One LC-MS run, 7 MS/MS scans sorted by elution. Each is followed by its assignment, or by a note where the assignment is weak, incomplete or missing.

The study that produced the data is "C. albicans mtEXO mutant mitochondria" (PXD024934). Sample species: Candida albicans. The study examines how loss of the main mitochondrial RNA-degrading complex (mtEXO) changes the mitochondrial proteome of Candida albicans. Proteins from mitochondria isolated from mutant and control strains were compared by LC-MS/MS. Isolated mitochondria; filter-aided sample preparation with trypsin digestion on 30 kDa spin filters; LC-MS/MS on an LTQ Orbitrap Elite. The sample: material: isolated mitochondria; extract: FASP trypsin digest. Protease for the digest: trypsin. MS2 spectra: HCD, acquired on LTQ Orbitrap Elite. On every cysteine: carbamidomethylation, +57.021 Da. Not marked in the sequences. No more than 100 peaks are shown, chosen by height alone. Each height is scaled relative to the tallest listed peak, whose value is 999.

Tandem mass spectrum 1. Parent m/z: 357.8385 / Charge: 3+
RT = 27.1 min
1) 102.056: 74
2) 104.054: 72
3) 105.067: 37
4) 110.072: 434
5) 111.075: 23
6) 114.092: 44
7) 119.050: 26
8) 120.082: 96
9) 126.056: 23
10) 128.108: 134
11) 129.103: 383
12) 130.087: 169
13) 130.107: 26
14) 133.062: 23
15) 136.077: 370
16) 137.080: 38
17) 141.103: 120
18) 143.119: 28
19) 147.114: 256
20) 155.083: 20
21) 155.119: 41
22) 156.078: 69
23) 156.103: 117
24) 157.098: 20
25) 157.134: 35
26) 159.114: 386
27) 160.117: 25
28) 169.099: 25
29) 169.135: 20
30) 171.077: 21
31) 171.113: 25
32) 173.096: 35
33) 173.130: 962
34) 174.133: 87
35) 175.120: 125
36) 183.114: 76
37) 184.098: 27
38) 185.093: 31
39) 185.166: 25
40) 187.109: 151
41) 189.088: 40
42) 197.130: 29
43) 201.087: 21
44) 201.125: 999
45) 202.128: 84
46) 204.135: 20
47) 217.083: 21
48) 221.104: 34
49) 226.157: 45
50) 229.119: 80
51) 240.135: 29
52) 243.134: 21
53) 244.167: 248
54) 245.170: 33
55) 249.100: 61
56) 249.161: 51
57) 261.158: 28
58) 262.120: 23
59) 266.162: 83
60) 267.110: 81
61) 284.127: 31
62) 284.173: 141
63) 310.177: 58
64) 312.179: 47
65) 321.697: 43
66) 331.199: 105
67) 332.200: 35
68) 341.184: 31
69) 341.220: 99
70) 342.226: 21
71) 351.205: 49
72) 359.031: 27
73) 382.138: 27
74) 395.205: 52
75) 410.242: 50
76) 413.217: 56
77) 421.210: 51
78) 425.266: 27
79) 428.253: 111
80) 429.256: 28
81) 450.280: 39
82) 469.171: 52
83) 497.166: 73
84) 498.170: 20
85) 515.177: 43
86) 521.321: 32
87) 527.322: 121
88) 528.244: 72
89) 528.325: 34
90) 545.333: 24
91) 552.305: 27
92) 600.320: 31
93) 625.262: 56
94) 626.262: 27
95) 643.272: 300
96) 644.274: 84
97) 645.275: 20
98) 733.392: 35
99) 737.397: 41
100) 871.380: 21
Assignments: 102.056 [imm(E)], 110.072 [imm(H)], 111.075 [imm(H) M+1], 129.103 [y1-H2O], 130.087 [y1-NH3], 130.107 [y1-H2O M+1], 147.114 [y1], 173.130 [a2], 174.133 [a2 M+1], 183.114 [b2-H2O], 201.125 [b2], 202.128 [b2 M+1], 229.119 [internal ID], 249.100 [internal EH-H2O], 266.162 [y2-H2O], 267.110 [internal EH], 284.173 [y2], 382.138 [internal DEH], 395.205 [y3-H2O], 413.217 [y3], 497.166 [internal DDEH], 498.170 [internal DDEH M+1], 528.244 [y4], 625.262 [y5-H2O], 626.262 [y5-H2O M+1], 643.272 [y5], 644.274 [y5 M+1], 645.275 [y5 M+2], 871.380 [y7]
Candidate peptides: {"SIDIDDEHK": "very high"}
Mods: none
Explained intensity: 54%
Source protein: Small ribosomal subunit protein eS6 (RPS6A, A0A1D8PL99)
Residues whose order the peaks leave open: S1-I2, D3-I4

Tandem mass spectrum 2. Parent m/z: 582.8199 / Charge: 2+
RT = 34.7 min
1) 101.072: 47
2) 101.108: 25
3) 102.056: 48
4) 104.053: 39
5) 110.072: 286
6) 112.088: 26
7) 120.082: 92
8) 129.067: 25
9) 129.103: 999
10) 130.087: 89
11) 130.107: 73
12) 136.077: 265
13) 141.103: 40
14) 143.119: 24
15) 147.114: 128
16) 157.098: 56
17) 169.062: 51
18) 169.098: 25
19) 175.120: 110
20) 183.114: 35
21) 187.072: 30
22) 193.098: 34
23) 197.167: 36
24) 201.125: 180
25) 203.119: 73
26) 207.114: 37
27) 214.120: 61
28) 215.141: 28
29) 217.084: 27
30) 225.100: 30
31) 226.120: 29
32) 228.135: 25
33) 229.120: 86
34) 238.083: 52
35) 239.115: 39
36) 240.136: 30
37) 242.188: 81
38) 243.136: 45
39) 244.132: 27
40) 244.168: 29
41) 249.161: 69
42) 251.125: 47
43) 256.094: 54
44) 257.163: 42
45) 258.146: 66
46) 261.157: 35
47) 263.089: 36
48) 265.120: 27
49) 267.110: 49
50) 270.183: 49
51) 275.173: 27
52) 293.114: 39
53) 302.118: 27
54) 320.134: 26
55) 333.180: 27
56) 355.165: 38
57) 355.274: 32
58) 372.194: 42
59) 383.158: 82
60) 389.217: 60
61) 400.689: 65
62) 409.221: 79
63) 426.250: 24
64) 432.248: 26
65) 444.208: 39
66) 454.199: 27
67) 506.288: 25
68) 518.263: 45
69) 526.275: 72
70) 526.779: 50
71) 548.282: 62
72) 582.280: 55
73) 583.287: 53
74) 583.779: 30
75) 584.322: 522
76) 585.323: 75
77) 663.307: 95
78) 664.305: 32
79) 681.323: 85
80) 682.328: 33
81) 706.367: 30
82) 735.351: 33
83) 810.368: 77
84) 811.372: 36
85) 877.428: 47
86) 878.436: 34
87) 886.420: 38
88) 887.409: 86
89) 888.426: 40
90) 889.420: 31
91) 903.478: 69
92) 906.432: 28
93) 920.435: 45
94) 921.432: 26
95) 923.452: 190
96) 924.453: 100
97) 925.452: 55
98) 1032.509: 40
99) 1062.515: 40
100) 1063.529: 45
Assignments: 101.072 [imm(Q)], 101.108 [imm(K)], 102.056 [imm(E)], 129.103 [y1-H2O], 130.087 [y1-NH3], 130.107 [y1-H2O M+1], 136.077 [imm(Y)], 147.114 [y1], 242.188 [b2], 257.163 [y2-H2O], 258.146 [y2-NH3], 275.173 [y2], 355.274 [b3], 372.194 [y3-NH3], 389.217 [y3], 518.263 [y4], 526.275 [y8^2], 526.779 [y8^2 M+1], 681.323 [y5], 682.328 [y5 M+1], 810.368 [y6], 811.372 [y6 M+1], 906.432 [y7-NH3], 923.452 [y7], 924.453 [y7 M+1], 925.452 [y7 M+2]
Candidate peptides: {"LKLEYENQK": "very high"}
Mods: none
Explained intensity: 40%
Source protein: Cytochrome c oxidase assembly factor 3 (CAALFM_C701610WA, A0A1D8PQV7)
Residues whose order the peaks leave open: none

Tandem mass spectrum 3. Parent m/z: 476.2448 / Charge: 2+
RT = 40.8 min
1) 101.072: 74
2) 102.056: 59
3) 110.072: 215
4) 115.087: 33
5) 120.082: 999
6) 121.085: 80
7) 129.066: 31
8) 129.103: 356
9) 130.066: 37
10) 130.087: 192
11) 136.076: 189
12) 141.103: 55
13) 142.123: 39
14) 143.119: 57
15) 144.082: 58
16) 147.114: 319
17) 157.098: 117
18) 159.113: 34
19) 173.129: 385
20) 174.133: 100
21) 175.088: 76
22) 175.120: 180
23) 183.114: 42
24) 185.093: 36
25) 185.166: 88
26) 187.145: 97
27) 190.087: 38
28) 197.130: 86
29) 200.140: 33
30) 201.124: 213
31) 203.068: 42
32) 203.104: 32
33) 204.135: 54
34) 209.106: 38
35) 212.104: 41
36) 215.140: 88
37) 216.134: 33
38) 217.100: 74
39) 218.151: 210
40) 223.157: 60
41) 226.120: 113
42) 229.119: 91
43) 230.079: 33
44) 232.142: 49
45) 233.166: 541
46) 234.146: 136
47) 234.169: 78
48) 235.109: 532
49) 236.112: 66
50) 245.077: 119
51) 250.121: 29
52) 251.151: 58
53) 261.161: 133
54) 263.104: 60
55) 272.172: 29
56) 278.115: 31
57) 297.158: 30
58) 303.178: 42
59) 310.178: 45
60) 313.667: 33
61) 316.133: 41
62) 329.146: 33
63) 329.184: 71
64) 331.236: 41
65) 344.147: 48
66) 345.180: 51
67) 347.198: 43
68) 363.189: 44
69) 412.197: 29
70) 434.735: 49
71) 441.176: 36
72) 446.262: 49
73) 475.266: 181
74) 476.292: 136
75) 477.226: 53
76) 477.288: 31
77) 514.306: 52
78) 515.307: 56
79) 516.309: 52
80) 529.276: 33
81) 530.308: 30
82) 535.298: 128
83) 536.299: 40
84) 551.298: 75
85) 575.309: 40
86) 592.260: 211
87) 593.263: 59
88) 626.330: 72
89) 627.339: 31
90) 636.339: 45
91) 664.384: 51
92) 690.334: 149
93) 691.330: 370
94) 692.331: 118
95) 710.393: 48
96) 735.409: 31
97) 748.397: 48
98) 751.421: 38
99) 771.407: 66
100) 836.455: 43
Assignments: 102.056 [imm(E)], 120.082 [imm(F)], 121.085 [imm(F) M+1], 129.103 [y1-H2O], 130.087 [y1-NH3], 147.114 [y1], 216.134 [y2-H2O], 230.079 [internal GGD], 233.166 [a2], 234.146 [y2], 234.169 [a2 M+1], 261.161 [b2], 329.146 [internal VGGD], 345.180 [y3-H2O], 363.189 [y3], 592.260 [y6], 593.263 [y6 M+1], 691.330 [y7], 692.331 [y7 M+1]
Candidate peptides: {"FIVGGDESK": "very high"}
Mods: none
Explained intensity: 38%
Source protein: Protein transport protein sec16 (CAALFM_C503140CA, A0A1D8PNM2)
Residues whose order the peaks leave open: F1-I2, G4-D6

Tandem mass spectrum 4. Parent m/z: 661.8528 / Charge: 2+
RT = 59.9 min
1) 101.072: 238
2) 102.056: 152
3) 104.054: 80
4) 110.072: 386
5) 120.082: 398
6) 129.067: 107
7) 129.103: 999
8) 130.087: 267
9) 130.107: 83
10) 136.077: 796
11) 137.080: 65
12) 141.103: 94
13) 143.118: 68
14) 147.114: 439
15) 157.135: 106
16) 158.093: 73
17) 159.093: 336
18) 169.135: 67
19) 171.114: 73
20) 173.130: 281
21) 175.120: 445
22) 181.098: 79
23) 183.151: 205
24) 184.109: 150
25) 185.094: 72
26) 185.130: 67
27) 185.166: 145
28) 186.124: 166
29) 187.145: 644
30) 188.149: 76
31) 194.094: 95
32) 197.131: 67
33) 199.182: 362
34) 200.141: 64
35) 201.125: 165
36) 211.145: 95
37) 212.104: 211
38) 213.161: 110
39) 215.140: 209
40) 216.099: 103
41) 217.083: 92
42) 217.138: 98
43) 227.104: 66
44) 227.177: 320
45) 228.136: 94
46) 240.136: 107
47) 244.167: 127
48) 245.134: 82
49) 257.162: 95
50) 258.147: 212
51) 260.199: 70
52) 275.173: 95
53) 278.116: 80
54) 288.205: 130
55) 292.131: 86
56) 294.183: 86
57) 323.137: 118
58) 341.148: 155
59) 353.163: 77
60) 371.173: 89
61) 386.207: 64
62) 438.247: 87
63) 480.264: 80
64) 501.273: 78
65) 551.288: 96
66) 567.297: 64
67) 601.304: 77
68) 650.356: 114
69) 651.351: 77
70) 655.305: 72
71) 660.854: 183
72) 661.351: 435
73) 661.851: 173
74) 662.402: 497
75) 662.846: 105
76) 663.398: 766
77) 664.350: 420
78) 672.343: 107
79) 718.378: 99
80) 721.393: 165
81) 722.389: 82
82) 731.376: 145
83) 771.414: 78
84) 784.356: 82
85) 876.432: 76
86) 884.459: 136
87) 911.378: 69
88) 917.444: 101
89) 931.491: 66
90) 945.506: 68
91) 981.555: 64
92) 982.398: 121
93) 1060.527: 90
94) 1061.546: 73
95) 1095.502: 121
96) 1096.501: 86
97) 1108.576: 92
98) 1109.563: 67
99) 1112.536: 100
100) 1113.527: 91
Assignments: 101.072 [imm(Q)], 129.103 [y1-H2O], 130.087 [y1-NH3], 130.107 [y1-H2O M+1], 136.077 [imm(Y)], 137.080 [imm(Y) M+1], 147.114 [y1], 187.145 [a2], 188.149 [a2 M+1], 197.131 [b2-H2O], 215.140 [b2], 661.851 [p^2], 718.378 [y6], 945.506 [y8], 1108.576 [y9]
Candidate peptides: {"TIYNLTDQQVK": "moderate", "TIYNLTDQVQK": "very low"}
These differ by one swap of neighbours.

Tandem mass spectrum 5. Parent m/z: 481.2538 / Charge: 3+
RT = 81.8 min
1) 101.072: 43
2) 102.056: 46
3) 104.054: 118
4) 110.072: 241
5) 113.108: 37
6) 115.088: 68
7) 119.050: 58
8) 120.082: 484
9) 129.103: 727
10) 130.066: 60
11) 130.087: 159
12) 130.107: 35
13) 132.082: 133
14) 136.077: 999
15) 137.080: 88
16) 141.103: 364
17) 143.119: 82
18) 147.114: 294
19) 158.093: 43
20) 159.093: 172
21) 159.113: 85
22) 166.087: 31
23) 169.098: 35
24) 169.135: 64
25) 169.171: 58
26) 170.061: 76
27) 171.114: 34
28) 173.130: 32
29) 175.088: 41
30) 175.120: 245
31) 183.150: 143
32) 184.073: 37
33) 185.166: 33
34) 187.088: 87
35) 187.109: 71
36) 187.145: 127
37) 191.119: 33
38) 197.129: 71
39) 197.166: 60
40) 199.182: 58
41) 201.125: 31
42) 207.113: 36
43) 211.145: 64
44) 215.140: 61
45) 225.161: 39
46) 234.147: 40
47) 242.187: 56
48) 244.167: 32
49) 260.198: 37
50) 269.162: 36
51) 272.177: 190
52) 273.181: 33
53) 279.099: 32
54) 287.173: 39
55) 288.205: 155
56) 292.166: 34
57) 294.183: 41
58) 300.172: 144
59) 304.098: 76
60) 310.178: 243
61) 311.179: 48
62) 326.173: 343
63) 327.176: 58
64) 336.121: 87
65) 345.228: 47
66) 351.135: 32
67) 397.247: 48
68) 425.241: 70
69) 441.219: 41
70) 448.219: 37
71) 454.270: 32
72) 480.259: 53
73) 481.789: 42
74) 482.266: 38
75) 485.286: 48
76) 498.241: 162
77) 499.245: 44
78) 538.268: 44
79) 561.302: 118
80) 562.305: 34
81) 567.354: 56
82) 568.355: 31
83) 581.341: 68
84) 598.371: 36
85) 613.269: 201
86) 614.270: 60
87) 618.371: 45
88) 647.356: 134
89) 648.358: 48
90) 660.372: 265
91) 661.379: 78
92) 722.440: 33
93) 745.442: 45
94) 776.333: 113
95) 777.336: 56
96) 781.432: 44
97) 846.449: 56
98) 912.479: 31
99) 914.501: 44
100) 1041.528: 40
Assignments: 102.056 [imm(E)], 104.054 [imm(M)], 110.072 [imm(H)], 158.093 [y1-NH3], 175.120 [y1], 187.145 [a2], 197.129 [b2-H2O], 215.140 [b2], 288.205 [y2], 345.228 [y3], 781.432 [y7], 912.479 [y8], 1041.528 [y9]
Candidate peptides: {"ITSVEMAEHVGIR": "high"}
Mods: none
Explained intensity: 13%
Source protein: Sphingolipid C9-methyltransferase (MTS1, Q5APD4)
Residues whose order the peaks leave open: I1-T2, S3-V4, A7-V10

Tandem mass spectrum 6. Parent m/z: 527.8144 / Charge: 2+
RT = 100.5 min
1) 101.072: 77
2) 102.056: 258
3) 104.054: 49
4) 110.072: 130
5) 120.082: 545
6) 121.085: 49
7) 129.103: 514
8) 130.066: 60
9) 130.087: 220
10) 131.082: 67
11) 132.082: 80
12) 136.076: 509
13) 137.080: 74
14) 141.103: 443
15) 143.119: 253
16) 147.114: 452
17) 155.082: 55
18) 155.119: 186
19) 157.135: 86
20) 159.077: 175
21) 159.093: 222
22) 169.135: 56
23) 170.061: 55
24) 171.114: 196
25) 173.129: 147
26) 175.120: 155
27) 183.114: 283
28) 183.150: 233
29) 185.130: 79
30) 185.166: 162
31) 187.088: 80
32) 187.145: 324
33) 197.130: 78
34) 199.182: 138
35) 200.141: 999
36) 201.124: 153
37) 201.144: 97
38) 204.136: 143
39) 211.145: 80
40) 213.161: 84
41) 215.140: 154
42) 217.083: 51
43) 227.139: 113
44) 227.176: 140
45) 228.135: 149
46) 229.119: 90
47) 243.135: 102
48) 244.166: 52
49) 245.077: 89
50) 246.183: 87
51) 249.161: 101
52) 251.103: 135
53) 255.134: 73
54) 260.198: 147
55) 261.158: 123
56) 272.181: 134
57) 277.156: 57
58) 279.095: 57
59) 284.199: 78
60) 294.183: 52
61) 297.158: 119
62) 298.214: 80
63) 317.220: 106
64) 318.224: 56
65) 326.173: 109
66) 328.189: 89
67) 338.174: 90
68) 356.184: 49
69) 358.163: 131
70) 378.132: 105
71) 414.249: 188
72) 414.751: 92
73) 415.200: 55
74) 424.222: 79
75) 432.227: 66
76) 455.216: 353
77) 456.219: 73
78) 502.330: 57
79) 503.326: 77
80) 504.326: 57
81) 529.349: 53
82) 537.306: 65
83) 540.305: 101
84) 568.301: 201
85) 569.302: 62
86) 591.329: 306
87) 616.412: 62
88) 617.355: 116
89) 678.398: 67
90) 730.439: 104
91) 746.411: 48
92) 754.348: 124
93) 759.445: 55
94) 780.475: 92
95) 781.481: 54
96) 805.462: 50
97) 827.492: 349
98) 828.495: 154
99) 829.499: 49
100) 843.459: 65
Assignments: 102.056 [imm(E)], 129.103 [y1-H2O], 130.087 [y1-NH3], 147.114 [y1], 200.141 [a2], 201.144 [a2 M+1], 228.135 [b2], 260.198 [y2], 414.249 [y7^2], 414.751 [y7^2 M+1], 502.330 [y4], 617.355 [y5], 730.439 [y6], 827.492 [y7], 828.495 [y7 M+1], 829.499 [y7 M+2]
Candidate peptides: {"NLPIDEIIK": "very high"}
Mods: none
Explained intensity: 28%
Source protein: ATP-dependent (S)-NAD(P)H-hydrate dehydratase (CAALFM_C602030CA, Q59M69)
Residues whose order the peaks leave open: N1-L2, E6-I7

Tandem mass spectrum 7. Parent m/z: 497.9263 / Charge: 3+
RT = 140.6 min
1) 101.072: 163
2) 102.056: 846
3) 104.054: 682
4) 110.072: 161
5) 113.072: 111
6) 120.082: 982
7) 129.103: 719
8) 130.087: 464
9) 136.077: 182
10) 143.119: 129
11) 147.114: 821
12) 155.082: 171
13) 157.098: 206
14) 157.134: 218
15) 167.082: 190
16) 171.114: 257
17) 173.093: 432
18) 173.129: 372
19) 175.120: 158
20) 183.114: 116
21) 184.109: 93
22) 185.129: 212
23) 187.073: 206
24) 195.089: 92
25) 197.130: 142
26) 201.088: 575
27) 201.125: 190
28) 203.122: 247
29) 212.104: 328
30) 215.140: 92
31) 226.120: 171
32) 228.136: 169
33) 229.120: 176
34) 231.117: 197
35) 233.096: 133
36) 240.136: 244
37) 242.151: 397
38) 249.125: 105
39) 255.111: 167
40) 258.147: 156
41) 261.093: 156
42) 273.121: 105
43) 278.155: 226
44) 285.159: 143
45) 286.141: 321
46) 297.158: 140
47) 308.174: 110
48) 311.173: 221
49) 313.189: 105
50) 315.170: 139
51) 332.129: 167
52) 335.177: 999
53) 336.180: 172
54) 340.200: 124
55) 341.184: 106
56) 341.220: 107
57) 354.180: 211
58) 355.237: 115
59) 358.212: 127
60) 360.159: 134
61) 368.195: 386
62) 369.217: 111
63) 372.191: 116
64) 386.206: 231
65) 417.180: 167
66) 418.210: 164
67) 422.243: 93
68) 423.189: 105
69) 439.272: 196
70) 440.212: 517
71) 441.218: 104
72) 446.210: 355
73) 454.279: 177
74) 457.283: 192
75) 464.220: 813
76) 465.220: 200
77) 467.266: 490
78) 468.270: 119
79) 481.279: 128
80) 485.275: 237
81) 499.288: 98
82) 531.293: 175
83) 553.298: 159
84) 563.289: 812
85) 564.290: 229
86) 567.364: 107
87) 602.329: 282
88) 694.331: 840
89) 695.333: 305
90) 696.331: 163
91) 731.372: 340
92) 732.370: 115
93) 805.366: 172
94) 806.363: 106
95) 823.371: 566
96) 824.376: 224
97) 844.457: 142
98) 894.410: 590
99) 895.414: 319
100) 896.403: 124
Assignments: 102.056 [imm(E)], 104.054 [imm(M)], 129.103 [a2], 130.087 [y1-NH3], 147.114 [y1], 157.098 [b2], 226.120 [b3-H2O], 240.136 [internal GSI-H2O], 242.151 [internal IGA], 258.147 [internal GSI], 278.155 [y2], 286.141 [internal VEG], 313.189 [internal GAIA], 315.170 [internal GSIG], 332.129 [internal AEM], 335.177 [y3], 336.180 [y3 M+1], 355.237 [internal IGAI], 360.159 [internal EMV], 417.180 [internal MVEG], 446.210 [y4-H2O], 457.283 [a6], 464.220 [y4], 465.220 [y4 M+1], 467.266 [b6-H2O], 468.270 [b6-H2O M+1], 485.275 [b6], 563.289 [y5], 564.290 [y5 M+1], 694.331 [y6], 695.333 [y6 M+1], 696.331 [y6 M+2], 805.366 [y7-H2O], 806.363 [y7-H2O M+1], 823.371 [y7], 824.376 [y7 M+1], 894.410 [y8], 895.414 [y8 M+1]
Candidate peptides: {"VGSIGAIAEMVEGMK": "very high"}
Mods: none
Explained intensity: 53%
Source protein: IPO4/5-like TPR repeats domain-containing protein (CAALFM_C105630CA, A0A1D8PDL7)
Residues whose order the peaks leave open: V1-G2, S3-A6